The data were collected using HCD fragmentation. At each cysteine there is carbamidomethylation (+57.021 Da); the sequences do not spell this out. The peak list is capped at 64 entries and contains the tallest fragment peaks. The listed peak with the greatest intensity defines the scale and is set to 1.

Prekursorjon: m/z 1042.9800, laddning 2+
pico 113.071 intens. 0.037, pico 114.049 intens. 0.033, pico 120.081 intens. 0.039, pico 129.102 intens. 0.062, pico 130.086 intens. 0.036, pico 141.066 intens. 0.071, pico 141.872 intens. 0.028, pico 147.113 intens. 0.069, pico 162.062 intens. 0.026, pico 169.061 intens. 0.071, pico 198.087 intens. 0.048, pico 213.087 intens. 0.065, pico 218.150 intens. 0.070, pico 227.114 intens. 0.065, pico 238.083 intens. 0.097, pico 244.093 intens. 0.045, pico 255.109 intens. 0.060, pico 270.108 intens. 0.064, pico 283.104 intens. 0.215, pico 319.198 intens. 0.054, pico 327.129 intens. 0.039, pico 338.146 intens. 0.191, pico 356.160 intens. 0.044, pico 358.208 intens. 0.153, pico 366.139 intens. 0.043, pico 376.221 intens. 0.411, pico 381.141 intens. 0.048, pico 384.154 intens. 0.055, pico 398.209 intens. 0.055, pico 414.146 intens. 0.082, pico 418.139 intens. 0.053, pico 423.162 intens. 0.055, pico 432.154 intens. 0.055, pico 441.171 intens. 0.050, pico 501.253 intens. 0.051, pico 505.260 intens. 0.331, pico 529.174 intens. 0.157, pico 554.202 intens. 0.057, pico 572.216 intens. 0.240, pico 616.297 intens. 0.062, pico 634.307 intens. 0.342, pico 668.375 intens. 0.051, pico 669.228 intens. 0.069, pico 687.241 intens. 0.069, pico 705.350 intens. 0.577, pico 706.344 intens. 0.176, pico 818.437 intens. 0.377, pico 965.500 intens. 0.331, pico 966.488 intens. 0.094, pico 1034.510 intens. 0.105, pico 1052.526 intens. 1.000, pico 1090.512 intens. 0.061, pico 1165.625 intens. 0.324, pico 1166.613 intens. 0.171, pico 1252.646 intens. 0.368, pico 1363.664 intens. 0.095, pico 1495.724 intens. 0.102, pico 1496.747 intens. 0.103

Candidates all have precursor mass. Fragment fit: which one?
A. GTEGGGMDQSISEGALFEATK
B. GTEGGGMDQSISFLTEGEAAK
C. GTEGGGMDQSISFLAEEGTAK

It is C, GTEGGGMDQSISFLAEEGTAK. Matched b and y ions stand at 7 for A, 9 for B and 13 for C.

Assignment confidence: almost certain
Labelled peaks: {"1052.526": "y10", "705.350": "y7", "376.221": "y4", "818.437": "y8", "1252.646": "y12", "634.307": "y6", "505.260": "y5", "965.500": "y9", "1165.625": "y11", "572.216": "b7-H2O", "358.208": "y4-H2O", "1034.510": "y10-H2O", "1495.724": "y14", "1363.664": "y13-NH3", "141.066": "b2-H2O", "218.150": "y2", "687.241": "b8-H2O", "147.113": "y1", "270.108": "b3-H2O", "616.297": "y6-H2O", "129.102": "y1-H2O", "384.154": "b5-H2O", "432.154": "int(GMDQ)", "319.198": "y3", "441.171": "b6-H2O", "244.093": "int(DQ)", "120.081": "immonium F", "327.129": "b4-H2O", "130.086": "y1-NH3"}